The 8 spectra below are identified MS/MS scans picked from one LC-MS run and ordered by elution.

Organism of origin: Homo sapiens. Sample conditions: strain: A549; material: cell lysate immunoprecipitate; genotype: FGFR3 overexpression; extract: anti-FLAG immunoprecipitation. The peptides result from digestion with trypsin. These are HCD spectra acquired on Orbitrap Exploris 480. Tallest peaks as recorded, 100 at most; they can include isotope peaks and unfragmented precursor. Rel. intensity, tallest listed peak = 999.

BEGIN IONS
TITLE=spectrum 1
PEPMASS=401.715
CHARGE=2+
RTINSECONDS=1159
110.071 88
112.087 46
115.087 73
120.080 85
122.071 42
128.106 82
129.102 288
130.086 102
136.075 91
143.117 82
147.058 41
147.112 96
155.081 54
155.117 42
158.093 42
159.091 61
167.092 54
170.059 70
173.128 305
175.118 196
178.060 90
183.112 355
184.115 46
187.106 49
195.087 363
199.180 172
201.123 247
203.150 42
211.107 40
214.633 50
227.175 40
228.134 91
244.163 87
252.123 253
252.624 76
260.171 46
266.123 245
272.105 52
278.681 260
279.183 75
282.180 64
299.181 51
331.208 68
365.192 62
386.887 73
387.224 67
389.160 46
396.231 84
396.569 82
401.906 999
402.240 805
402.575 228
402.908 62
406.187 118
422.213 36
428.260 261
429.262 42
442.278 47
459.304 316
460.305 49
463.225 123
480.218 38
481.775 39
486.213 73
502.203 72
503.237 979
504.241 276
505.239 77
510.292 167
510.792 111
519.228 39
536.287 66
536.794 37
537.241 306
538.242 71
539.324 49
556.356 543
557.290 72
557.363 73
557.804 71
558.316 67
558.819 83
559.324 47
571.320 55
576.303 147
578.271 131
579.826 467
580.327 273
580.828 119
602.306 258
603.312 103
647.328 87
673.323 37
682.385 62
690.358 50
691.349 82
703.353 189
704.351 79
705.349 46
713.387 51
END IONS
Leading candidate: VTVPC[+71.0371]GR
Certainty: 0.90
Protein: NF-X1-type zinc finger protein NFXL1 (NFXL1, Q6ZNB6)
Organism: Homo sapiens
Annotated peaks: [(112.087, "imm. R-NH3"), (158.093, "y1-NH3+"), (173.128, "a2+"), (175.118, "y1+"), (183.112, "b2-H2O+"), (184.115, "b2-H2O+ 13C"), (201.123, "b2+"), (252.123, "y4++"), (252.624, "y4++ 13C"), (282.180, "b3-H2O+"), (389.160, "y3-NH3+"), (406.187, "y3+"), (486.213, "y4-NH3+"), (503.237, "y4+"), (504.241, "y4+ 13C"), (602.306, "y5+"), (603.312, "y5+ 13C"), (703.353, "y6+"), (704.351, "y6+ 13C"), (705.349, "y6+ 13C2")]

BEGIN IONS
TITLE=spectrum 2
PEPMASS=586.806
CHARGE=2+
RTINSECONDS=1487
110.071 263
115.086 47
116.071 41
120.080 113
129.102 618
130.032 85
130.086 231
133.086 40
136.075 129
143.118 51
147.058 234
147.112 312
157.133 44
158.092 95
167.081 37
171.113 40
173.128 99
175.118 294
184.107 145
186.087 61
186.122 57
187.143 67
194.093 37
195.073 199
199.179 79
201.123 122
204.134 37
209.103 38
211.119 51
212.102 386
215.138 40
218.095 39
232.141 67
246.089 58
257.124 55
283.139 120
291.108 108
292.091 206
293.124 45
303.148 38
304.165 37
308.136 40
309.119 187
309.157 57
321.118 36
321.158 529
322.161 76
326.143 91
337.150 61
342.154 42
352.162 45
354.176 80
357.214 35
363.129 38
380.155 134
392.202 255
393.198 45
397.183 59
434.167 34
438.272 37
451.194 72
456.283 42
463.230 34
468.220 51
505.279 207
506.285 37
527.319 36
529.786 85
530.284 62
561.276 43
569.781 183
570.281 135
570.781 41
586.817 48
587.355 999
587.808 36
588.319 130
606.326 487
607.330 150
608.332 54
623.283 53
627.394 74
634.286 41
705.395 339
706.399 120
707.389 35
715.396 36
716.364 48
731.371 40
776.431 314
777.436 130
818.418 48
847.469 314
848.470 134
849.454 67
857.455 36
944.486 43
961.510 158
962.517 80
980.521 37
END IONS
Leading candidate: NPNAAVTLAC[+71.0371]K
Certainty: 0.90
Protein: DNA excision repair protein ERCC-6 (ERCC6, Q03468)
Organism: Homo sapiens
Annotated peaks: [(129.102, "y1-H2O+"), (130.086, "y1-NH3+"), (143.118, "internal AV-CO"), (147.112, "y1+"), (158.092, "internal NA-CO"), (171.113, "internal AV"), (173.128, "internal VT-CO"), (184.107, "a2+"), (186.087, "internal NA"), (187.143, "internal TL-CO"), (194.093, "b2-H2O+"), (195.073, "b2-NH3+"), (201.123, "internal VT"), (212.102, "b2+"), (215.138, "internal TL"), (218.095, "internal AC[+71.0371]-CO"), (246.089, "internal AC[+71.0371]"), (257.124, "internal NAA"), (283.139, "internal PNA"), (303.148, "y2-H2O+"), (308.136, "b3-H2O+"), (309.119, "b3-NH3+"), (321.158, "y2+"), (322.161, "y2+ 13C"), (326.143, "b3+"), (354.176, "internal PNAA"), (380.155, "b4-NH3+"), (397.183, "b4+"), (451.194, "b5-NH3+"), (468.220, "b5+"), (505.279, "y4+"), (506.285, "y4+ 13C"), (529.786, "y10++"), (530.284, "y10++ 13C"), (606.326, "y5+"), (607.330, "y5+ 13C"), (608.332, "y5+ 13C2"), (705.395, "y6+"), (706.399, "y6+ 13C"), (776.431, "y7+"), (777.436, "y7+ 13C"), (847.469, "y8+"), (848.470, "y8+ 13C"), (944.486, "y9-NH3+"), (961.510, "y9+"), (962.517, "y9+ 13C")]

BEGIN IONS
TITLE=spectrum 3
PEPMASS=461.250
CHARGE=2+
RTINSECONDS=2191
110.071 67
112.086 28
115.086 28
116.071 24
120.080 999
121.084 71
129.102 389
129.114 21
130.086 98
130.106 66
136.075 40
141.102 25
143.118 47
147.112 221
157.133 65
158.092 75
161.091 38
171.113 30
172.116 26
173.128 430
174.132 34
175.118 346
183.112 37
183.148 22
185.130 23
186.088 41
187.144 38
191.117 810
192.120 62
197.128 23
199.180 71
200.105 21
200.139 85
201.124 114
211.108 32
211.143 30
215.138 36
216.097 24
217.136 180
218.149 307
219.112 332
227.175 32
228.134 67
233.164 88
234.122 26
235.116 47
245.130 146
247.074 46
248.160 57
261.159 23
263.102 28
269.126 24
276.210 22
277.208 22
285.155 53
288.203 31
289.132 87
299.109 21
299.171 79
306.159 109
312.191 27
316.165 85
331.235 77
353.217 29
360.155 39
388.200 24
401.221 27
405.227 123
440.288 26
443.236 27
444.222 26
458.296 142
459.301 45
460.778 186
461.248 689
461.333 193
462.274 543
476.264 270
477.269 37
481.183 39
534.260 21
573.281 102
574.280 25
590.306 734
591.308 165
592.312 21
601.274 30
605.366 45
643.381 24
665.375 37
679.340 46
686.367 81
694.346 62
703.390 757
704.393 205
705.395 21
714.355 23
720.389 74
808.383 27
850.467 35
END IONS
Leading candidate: AFLNAVMR
Certainty: 0.99
Bond coverage: 6 of 7
Protein: Chromodomain-helicase-DNA-binding protein 3 (CHD3, Q12873)
Organism: Homo sapiens
Annotated peaks: [(112.086, "imm. R-NH3"), (120.080, "imm. F"), (121.084, "imm. F 13C"), (129.114, "imm. R"), (143.118, "internal AV-CO"), (158.092, "y1-NH3+"), (171.113, "internal AV"), (175.118, "y1+"), (186.088, "internal NA"), (191.117, "a2+"), (192.120, "a2+ 13C"), (200.139, "internal LN-CO"), (219.112, "b2+"), (228.134, "internal LN"), (233.164, "internal FL-CO"), (261.159, "internal FL"), (285.155, "internal NAV"), (289.132, "y2-NH3+"), (299.171, "internal LNA"), (306.159, "y2+"), (388.200, "y3-NH3+"), (405.227, "y3+"), (461.248, "parent++"), (476.264, "y4+"), (477.269, "y4+ 13C"), (573.281, "y5-NH3+"), (574.280, "y5-NH3+ 13C"), (590.306, "y5+"), (591.308, "y5+ 13C"), (592.312, "y5+ 13C2"), (686.367, "y6-NH3+"), (703.390, "y6+"), (704.393, "y6+ 13C"), (705.395, "y6+ 13C2")]

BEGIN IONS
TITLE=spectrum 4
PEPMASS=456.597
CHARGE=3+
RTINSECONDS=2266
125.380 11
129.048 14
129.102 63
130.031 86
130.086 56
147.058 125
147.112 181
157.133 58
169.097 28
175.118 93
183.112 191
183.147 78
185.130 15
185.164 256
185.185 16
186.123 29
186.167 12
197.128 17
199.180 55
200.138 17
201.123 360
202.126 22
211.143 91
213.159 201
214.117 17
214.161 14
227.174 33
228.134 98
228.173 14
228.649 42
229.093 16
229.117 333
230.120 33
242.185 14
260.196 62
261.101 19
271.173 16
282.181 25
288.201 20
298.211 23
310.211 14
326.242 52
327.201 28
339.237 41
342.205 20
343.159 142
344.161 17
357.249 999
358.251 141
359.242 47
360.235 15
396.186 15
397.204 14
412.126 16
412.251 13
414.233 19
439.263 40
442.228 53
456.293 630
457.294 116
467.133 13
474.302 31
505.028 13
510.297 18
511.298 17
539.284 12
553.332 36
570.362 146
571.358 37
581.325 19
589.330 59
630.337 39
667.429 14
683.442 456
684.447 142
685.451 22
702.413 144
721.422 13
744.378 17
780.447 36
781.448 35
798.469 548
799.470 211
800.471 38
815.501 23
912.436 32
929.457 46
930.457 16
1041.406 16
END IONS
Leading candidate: LVILANNC[+71.0371]PALR
Certainty: 0.90
Protein: Large ribosomal subunit protein eL30 (RPL30, P62888)
Organism: Homo sapiens
Annotated peaks: [(175.118, "y1+"), (185.164, "a2+"), (186.167, "a2+ 13C"), (213.159, "b2+"), (214.161, "b2+ 13C"), (228.649, "y4++"), (271.173, "y2-NH3+"), (288.201, "y2+"), (326.242, "b3+"), (359.242, "y3+"), (439.263, "y4-NH3+"), (630.337, "y5+"), (721.422, "b7-NH3+"), (744.378, "y6+"), (912.436, "y8-NH3+"), (929.457, "y8+"), (930.457, "y8+ 13C")]
Apparently also in the isolation window: LDLNVPLK [z=2] - y1+ 147.112, b2+ 229.117, y2+ 260.196, y3+ 357.249, y5+ 570.362, y6+ 683.442, y7+ 798.469

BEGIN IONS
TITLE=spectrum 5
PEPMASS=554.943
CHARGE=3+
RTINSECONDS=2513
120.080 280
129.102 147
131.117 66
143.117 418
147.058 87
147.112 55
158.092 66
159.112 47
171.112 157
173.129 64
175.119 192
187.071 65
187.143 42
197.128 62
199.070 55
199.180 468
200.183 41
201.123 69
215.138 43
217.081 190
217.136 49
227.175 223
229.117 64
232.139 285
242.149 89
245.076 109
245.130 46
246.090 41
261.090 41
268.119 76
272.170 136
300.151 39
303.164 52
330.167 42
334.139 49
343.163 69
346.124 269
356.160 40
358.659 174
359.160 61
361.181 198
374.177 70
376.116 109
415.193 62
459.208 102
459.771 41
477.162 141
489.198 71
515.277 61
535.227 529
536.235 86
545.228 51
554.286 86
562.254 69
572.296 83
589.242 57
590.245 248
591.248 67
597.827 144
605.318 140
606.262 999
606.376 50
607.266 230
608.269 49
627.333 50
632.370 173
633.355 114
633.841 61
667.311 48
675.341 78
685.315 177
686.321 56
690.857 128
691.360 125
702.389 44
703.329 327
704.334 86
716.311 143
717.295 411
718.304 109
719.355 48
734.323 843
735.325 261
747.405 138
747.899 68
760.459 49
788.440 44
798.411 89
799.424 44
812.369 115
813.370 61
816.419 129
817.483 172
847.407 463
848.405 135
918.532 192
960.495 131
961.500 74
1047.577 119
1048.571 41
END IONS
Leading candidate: ILTDEMLLQAC[+71.0371]EGR
Certainty: 0.90
Protein: G patch domain-containing protein 4 (GPATCH4, Q5T3I0)
Organism: Homo sapiens
Annotated peaks: [(158.092, "y1-NH3+"), (175.119, "y1+"), (187.071, "internal EG"), (187.143, "internal LT-CO"), (197.128, "internal LT-H2O"), (199.070, "internal TD-H2O"), (199.180, "a2+"), (200.183, "a2+ 13C"), (215.138, "internal LT"), (217.081, "internal TD"), (217.136, "internal ML-CO"), (227.175, "b2+"), (232.139, "y2+"), (242.149, "internal LQ"), (245.076, "internal DE"), (245.130, "internal ML"), (246.090, "internal AC[+71.0371]"), (261.090, "internal EM"), (268.119, "y4++"), (330.167, "internal LTD"), (346.124, "internal TDE"), (358.659, "y6-H2O++"), (359.160, "y6-H2O++ 13C"), (361.181, "y3+"), (374.177, "internal EML"), (376.116, "internal DEM"), (459.208, "internal LTDE"), (477.162, "internal TDEM"), (489.198, "internal DEML"), (535.227, "y4+"), (536.235, "y4+ 13C"), (572.296, "b5+"), (589.242, "y5-NH3+"), (606.262, "y5+"), (607.266, "y5+ 13C"), (608.269, "y5+ 13C2"), (675.341, "a6+"), (685.315, "b6-H2O+"), (686.321, "b6-H2O+ 13C"), (703.329, "b6+"), (704.334, "b6+ 13C"), (716.311, "y6-H2O+"), (717.295, "y6-NH3+"), (718.304, "y6-NH3+ 13C"), (734.323, "y6+"), (735.325, "y6+ 13C"), (798.411, "b7-H2O+"), (816.419, "b7+"), (847.407, "y7+"), (848.405, "y7+ 13C"), (960.495, "y8+"), (961.500, "y8+ 13C")]
Apparently also in the isolation window: GIIDAFETGKGSISIR [z=3] - b2+ 171.112, y6+ 632.370, y8+ 817.483, y9+ 918.532, y10+ 1047.577

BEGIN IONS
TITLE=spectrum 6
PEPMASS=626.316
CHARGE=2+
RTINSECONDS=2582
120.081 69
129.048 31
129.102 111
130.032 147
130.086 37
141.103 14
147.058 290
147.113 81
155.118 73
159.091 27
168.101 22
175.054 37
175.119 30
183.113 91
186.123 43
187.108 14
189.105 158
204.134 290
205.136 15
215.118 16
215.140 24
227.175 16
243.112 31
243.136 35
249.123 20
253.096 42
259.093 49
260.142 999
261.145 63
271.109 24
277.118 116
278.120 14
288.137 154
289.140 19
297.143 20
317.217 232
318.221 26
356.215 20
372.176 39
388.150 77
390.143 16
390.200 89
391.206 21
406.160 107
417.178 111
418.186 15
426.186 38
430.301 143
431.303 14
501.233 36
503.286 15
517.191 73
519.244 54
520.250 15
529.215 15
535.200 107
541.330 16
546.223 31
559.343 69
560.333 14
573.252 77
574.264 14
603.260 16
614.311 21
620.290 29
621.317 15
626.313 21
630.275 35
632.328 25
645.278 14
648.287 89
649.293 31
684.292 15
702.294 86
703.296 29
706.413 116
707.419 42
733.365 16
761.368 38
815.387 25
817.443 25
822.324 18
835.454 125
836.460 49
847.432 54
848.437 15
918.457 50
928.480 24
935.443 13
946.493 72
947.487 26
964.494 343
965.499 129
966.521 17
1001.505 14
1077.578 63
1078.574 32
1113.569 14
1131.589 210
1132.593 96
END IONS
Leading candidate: C[+71.0371]LEEFELLGK
Certainty: 0.90
Annotated peaks: [(120.081, "imm. F"), (129.102, "y1-H2O+"), (130.086, "y1-NH3+"), (147.058, "a1+"), (147.113, "y1+"), (186.123, "y2-H2O+"), (187.108, "y2-NH3+"), (204.134, "y2+"), (205.136, "y2+ 13C"), (227.175, "internal LL"), (249.123, "internal EF-CO"), (259.093, "internal EE"), (260.142, "a2+"), (261.145, "a2+ 13C"), (277.118, "internal EF"), (278.120, "internal EF 13C"), (288.137, "b2+"), (289.140, "b2+ 13C"), (317.217, "y3+"), (318.221, "y3+ 13C"), (356.215, "internal ELL"), (372.176, "internal LEE"), (388.150, "internal EEF-H2O"), (390.200, "internal FEL"), (391.206, "internal FEL 13C"), (406.160, "internal EEF"), (417.178, "b3+"), (418.186, "b3+ 13C"), (430.301, "y4+"), (431.303, "y4+ 13C"), (503.286, "internal FELL"), (519.244, "internal LEEF"), (520.250, "internal LEEF 13C"), (535.200, "internal EEFE"), (541.330, "y5-H2O+"), (546.223, "b4+"), (559.343, "y5+"), (626.313, "parent++"), (706.413, "y6+"), (707.419, "y6+ 13C"), (817.443, "y7-H2O+"), (822.324, "b6+"), (835.454, "y7+"), (836.460, "y7+ 13C"), (946.493, "y8-H2O+"), (964.494, "y8+"), (965.499, "y8+ 13C"), (1077.578, "y9+"), (1078.574, "y9+ 13C")]

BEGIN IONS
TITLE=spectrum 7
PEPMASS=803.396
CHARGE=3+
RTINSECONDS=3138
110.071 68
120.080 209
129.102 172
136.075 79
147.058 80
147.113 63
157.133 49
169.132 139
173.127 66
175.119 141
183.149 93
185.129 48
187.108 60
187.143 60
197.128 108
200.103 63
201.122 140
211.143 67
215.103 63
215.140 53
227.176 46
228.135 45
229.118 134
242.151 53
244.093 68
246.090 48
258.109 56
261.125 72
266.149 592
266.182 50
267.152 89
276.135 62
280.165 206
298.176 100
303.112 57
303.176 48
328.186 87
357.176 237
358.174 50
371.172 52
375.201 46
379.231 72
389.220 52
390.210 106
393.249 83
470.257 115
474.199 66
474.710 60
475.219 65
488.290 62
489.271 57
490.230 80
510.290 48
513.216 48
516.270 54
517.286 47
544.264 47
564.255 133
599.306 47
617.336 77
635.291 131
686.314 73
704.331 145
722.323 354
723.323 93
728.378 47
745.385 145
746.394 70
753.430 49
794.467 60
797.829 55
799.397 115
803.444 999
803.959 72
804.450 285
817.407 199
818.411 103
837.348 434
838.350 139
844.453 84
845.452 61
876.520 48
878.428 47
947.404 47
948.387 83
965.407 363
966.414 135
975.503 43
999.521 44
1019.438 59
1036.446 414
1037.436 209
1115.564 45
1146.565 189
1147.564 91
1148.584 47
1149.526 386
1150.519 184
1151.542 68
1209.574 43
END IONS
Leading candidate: VEQLFQVMNGILAQDSAC[+71.0371]SQR
Certainty: 0.90
Protein: DNA-dependent protein kinase catalytic subunit (PRKDC, P78527)
Organism: Homo sapiens
Annotated peaks: [(120.080, "imm. F"), (157.133, "internal LA-CO"), (175.119, "y1+"), (185.129, "internal LA"), (200.103, "internal AQ"), (201.122, "a2+"), (227.176, "internal IL"), (228.135, "internal QV"), (229.118, "b2+"), (242.151, "internal QL"), (244.093, "internal QD"), (246.090, "internal MN"), (258.109, "internal EQ"), (276.135, "internal FQ"), (303.112, "internal MNG"), (303.176, "y2+"), (357.176, "b3+"), (375.201, "internal FQV"), (389.220, "internal QLF"), (390.210, "y3+"), (470.257, "b4+"), (474.199, "y8-H2O++"), (564.255, "y4+"), (635.291, "y5+"), (722.323, "y6+"), (723.323, "y6+ 13C"), (745.385, "b6+"), (746.394, "b6+ 13C"), (837.348, "y7+"), (838.350, "y7+ 13C"), (844.453, "b7+"), (845.452, "b7+ 13C"), (947.404, "y8-H2O+"), (948.387, "y8-NH3+"), (965.407, "y8+"), (966.414, "y8+ 13C"), (975.503, "b8+"), (1036.446, "y9+"), (1146.565, "b10+"), (1147.564, "b10+ 13C"), (1149.526, "y10+")]

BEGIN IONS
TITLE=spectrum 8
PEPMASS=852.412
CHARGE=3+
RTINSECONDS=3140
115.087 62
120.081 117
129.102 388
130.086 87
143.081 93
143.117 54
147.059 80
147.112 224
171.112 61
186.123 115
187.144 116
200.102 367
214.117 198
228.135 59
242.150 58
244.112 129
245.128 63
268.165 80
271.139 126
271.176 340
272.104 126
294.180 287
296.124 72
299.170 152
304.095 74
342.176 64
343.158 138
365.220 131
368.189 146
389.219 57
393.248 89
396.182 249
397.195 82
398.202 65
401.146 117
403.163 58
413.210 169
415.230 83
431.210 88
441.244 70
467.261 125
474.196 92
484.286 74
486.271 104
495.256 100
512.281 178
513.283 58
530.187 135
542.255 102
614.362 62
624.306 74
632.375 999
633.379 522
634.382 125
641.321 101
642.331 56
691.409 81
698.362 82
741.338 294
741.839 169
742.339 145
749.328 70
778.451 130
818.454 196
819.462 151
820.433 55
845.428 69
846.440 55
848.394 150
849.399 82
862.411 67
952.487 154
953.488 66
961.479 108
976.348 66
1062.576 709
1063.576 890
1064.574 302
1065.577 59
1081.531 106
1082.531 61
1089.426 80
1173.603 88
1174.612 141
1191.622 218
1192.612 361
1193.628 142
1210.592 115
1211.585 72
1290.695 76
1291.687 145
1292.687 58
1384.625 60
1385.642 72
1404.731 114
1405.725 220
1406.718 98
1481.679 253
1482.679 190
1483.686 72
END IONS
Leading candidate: VADGMVFGALLPC[+71.0371]EEC[+71.0371]SGQLVFK
Certainty: 0.90
Protein: Poly [ADP-ribose] polymerase 1 (PARP1, P09874)
Organism: Homo sapiens
Annotated peaks: [(120.081, "imm. F"), (129.102, "y1-H2O+"), (130.086, "y1-NH3+"), (143.117, "a2+"), (147.112, "y1+"), (171.112, "b2+"), (242.150, "internal GAL"), (294.180, "y2+"), (304.095, "internal DGM"), (343.158, "b4+"), (389.219, "internal FGAL"), (393.248, "y3+"), (401.146, "internal PC[+71.0371]E"), (403.163, "internal DGMV"), (474.196, "b5+"), (530.187, "internal PC[+71.0371]EE"), (691.409, "y6+"), (741.338, "y12++"), (741.839, "y12++ 13C"), (742.339, "y12++ 13C2"), (778.451, "y7+"), (845.428, "y14-H2O++"), (848.394, "b9+"), (849.399, "b9+ 13C"), (952.487, "y8+"), (953.488, "y8+ 13C"), (961.479, "b10+"), (1081.531, "y9+"), (1082.531, "y9+ 13C"), (1210.592, "y10+"), (1211.585, "y10+ 13C"), (1384.625, "y11+"), (1481.679, "y12+"), (1482.679, "y12+ 13C"), (1483.686, "y12+ 13C2")]
Apparently also in the isolation window: AAGVNVEPFWPGLFAK [z=2] - b2+ 143.081, b3+ 200.102, b4+ 299.170, y3+ 365.220, b6+ 512.281, y6+ 632.375, b7+ 641.321, y7+ 818.454, y9+ 1062.576, y10+ 1191.622, y12+ 1404.731